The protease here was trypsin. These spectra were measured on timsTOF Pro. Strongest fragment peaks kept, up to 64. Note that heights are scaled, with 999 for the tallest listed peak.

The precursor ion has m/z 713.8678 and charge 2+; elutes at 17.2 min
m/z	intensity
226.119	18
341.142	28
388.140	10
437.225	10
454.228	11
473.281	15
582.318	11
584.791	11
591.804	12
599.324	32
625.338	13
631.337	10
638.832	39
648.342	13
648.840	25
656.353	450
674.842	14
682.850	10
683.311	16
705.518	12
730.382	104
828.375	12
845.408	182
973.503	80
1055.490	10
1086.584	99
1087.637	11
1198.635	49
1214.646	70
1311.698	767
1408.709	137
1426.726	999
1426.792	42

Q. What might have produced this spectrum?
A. DPQLKDEQQAVR, 0.99

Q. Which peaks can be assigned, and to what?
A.
* 473.281 = y4
* 730.382 = y6
* 845.408 = y7
* 973.503 = y8
* 1086.584 = y9
* 1214.646 = y10
* 1311.698 = y11
* 656.353 = y11 2+
* 341.142 = b3
* 454.228 = b4
* 582.318 = b5
* 828.375 = y7-NH3
* 1426.726 = prec
* 226.119 = internal PQ

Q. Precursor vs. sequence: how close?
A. The calculated m/z is 713.8679, so the error is -0.1 ppm.

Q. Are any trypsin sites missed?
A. It contains 1, located after K5.

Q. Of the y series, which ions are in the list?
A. y4, y6, y7, y8, y9, y10 and y11.

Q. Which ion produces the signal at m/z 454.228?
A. Peak at m/z 454.228, assigned b4: the first 4 residues (DPQL), charge 1+.